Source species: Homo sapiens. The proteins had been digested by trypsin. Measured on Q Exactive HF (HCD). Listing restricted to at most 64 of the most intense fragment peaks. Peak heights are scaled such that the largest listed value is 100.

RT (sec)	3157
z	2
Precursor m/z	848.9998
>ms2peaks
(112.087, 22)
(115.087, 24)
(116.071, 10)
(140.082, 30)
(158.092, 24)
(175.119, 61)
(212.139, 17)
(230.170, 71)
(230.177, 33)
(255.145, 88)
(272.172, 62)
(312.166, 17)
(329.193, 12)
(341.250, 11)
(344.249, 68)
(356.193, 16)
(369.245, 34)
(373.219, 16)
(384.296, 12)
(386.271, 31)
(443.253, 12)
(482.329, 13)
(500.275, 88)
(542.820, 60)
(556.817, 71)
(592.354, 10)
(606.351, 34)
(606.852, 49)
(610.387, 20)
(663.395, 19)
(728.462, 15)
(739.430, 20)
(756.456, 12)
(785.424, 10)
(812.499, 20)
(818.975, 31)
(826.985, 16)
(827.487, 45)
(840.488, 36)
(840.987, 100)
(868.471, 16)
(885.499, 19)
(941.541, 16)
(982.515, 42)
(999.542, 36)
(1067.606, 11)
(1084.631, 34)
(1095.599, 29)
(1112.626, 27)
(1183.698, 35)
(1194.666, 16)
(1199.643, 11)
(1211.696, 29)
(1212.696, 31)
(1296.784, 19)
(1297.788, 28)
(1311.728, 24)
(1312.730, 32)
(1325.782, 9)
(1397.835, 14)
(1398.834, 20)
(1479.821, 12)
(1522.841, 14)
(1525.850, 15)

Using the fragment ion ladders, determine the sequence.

Precursor m/z = 848.9998, charge = 2+, neutral mass = 1695.985 Da.

From a start of water plus a proton (19.018), the y ions read from the C-terminal end:
y1 175.119: +156.101 = R
y2 272.172: +97.053 = P
y3 373.219: +101.047 = T
y? 812.499: +439.280 = a stretch that the mass alone does not identify
y? 941.541: +129.042 = E
y? 1311.728: +370.187 = a stretch that the mass alone does not identify
Step from the final y ion to the whole peptide (MH+): 385.26 = R with the terminal +229.16

The b series is read from the N-terminus and starts from a proton (1.007):
b1 386.271: +385.264 = R with the terminal +229.16
b? 756.456: +370.185 = a stretch that the mass alone does not identify
b? 885.499: +129.043 = E
b? 999.542: +114.043 = N
b? 1112.626: +113.084 = L/I
b? 1211.696: +99.070 = V

Given the precursor mass, the b ion at 1211.696 and the y ion at 373.219 break bonds that are 113.08 apart: L/I

These singly charged ions give only part of the sequence: [TMT6plex]-R<gap 370.185>ENLVLTPR. I and L are not distinguished.

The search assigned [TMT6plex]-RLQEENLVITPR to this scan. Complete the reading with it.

370.185 = LQE (calculated 370.185)
The peptide's calculated mass is 1695.983 Da.

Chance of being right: 99%
Identified fragments:
112.087	imm. R-NH3
158.092	y1-NH3
175.119	y1
230.170	cleaved tag
255.145	y2-NH3
272.172	y2
356.193	y3-NH3
373.219	y3
386.271	b1
482.329	b2-NH3
500.275	b6++
556.817	b7++
606.351	b8++
606.852	b8++ isotope
610.387	b3-NH3
728.462	a4
739.430	b4-NH3
756.456	b4
812.499	y7
840.488	parent-NH3++
868.471	b5-NH3
885.499	b5
941.541	y8
982.515	b6-NH3
999.542	b6
1084.631	a7
1095.599	b7-NH3
1112.626	b7
1183.698	a8
1194.666	b8-NH3
1211.696	b8
1212.696	b8 isotope
1311.728	y11
1312.730	y11 isotope